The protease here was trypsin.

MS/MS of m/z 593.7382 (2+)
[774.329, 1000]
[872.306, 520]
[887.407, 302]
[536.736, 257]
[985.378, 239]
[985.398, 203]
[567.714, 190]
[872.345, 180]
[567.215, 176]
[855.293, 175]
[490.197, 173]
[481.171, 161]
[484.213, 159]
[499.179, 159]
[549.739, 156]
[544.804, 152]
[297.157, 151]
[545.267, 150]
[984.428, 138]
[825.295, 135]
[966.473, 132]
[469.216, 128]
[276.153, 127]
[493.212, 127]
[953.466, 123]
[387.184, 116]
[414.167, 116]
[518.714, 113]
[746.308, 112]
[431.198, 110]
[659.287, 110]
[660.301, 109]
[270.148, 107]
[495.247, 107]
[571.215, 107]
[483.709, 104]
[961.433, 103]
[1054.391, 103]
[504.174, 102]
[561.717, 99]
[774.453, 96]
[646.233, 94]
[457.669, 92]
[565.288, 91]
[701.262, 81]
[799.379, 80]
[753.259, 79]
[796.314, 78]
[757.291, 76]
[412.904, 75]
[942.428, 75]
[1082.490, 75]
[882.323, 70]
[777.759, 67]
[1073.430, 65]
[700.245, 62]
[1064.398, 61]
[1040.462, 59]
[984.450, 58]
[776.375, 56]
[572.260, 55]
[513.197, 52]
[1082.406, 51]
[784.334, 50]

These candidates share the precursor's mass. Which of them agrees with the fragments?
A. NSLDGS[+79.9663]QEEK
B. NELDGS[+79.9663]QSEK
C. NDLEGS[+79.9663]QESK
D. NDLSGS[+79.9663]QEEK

(A)
Match counts for b and y ions: 5 for A, 1 for B, 0 for C and 3 for D.

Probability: 0.99
Marked peaks: y2 (276.15), b3-H2O (297.16), y3-H2O (387.18), y6-H3PO4 (659.29), y5 (700.25), y6 (757.29), y7-H3PO4 (774.33), y7-NH3 (855.29), y7 (872.31), y8-H3PO4 (887.41), y8 (985.38), y9-H2O (1054.39)